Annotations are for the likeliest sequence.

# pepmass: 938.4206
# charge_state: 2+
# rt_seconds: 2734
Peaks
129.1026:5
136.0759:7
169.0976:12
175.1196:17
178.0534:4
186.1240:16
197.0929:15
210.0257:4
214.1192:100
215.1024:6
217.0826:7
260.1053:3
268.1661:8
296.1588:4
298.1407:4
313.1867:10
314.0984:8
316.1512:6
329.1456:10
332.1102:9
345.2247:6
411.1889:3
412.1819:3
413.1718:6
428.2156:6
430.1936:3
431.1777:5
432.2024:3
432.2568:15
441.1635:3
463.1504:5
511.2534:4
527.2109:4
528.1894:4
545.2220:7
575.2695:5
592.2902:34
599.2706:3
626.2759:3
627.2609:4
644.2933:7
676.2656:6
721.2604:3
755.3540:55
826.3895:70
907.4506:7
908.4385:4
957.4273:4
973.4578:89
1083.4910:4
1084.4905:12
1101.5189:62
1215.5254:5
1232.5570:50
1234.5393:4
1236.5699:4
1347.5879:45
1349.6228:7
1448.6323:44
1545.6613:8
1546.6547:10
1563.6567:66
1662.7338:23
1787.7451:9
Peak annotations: 175.1196 = y1 +R, 345.2247 = y3 +GI, 432.2568 = y4 +S, 592.2902 = y5 +C(cam), 755.3540 = y6 +Y, 826.3895 = y7 +A, 973.4578 = y8 +F, 1101.5189 = y9 +Q, 1232.5570 = y10 +M, 1347.5879 = y11 +D, 1448.6323 = y12 +T, 1563.6567 = y13 +D, 1662.7338 = y14 +V, 214.1192 = b2 +VN, 313.1867 = b3 +V, 428.2156 = b4 +D, 644.2933 = b6 +TD, 1084.4905 = y9-NH3, 1215.5254 = y10-NH3, 1545.6613 = y13-H2O, 197.0929 = b2-NH3, 296.1588 = b3-NH3, 411.1889 = b4-NH3, 511.2534 = b5-H2O, 626.2759 = b6-H2O, 627.2609 = b6-NH3, 186.1240 = a2, 215.1024 = internal-VD, 217.0826 = internal-DT, 260.1053 = internal-MQ, 298.1407 = internal-VDT-H2O, 314.0984 = internal-DTD-H2O, 316.1512 = internal-VDT, 329.1456 = internal-NVD, 332.1102 = internal-DTD, 430.1936 = internal-NVDT, 431.1777 = internal-VDTD, 463.1504 = internal-DTDM, 136.0759 = imm. Y, 1546.6547 = y13-H2O M+1
Proposed sequence: VNVDTDMQFAYC(cam)SGIR (almost certain, 99%)
Modified residues: carbamidomethylation on C12; Monoisotopic mass: 1874.8291 Da; Mass error: -1.3 ppm; Cleavages seen: 13 of 15; Residues whose order the peaks leave open: V1-N2, G14-I15

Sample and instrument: The analysed material came from Fusarium graminearum. Sample details: extract: stress granule-enriched fraction. The protease used was trypsin. Measured on Q Exactive.